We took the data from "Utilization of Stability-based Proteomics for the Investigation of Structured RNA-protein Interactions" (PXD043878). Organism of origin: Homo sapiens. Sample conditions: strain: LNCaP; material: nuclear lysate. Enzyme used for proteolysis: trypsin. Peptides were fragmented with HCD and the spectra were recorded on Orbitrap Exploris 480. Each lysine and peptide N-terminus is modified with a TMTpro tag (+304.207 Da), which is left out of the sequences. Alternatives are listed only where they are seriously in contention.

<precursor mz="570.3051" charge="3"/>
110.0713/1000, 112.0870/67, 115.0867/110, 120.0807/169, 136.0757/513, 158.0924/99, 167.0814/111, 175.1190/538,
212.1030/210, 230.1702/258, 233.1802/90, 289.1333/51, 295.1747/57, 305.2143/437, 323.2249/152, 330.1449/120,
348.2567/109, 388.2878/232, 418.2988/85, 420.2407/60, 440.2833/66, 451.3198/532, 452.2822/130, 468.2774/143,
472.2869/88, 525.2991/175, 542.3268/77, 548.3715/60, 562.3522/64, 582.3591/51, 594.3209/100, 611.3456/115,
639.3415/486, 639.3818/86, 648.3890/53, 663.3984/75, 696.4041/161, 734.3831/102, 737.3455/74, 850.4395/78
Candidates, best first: {"YGNPNYGGMK": 0.99}
Mods: only the fixed ones
Chemical formula: C64[13C]14H119N15[15N]4O21S
Calculated mass: 1707.8900 Da
Precursor mass error: +2.0 ppm
Explained intensity: 40%
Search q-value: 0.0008
Taxon: Homo sapiens
Precursor neutral mass: 1707.893 Da
Identified fragments: 136.0757 [immonium Y], 305.2143 [cleaved tag], 440.2833 [a1], 451.3198 [y1], 468.2774 [b1], 525.2991 [b2], 582.3591 [y2], 611.3456 [a3], 639.3415 [b3], 639.3818 [y3], 696.4041 [y4], 850.4395 [b5]